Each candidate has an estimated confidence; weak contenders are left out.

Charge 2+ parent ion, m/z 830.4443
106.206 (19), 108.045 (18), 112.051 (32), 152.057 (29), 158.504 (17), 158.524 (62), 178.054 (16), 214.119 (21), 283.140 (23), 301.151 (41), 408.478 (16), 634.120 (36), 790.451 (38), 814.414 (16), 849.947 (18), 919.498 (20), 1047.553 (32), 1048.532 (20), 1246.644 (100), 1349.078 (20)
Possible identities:
1. VNSLAQQEQLGFVAR 0.90
Modified residues: none; Theoretical neutral mass: 1658.8740 Da; Precursor error: +0.0 ppm; Intensity explained: 46%; Protein: DNA ligase (ligA, P15042); Location: 291-305; Protein's organism: Escherichia coli; Neutral mass: 1658.874 Da; Order not fixed by the main ion series: V1-N2, A5-Q6, Q9-R15
What each peak is:
mz,ion
1246.644,y11
301.151,b3
790.451,y7
1047.553,y9
283.140,b3-H2O
214.119,b2
919.498,y8

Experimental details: Material from Escherichia coli was analysed. Recorded for this sample: strain: chi1488 (minicell-producing); material: minicells (cell poles); extract: anti-GFP pull-down of MS2-GFP-bound RNA, on-bead tryptic digest. Digestion enzyme: trypsin. The spectra were recorded on Q Exactive Plus. These are deconvoluted peaks, so an ion of higher charge, the precursor included, can appear at its 1+ m/z.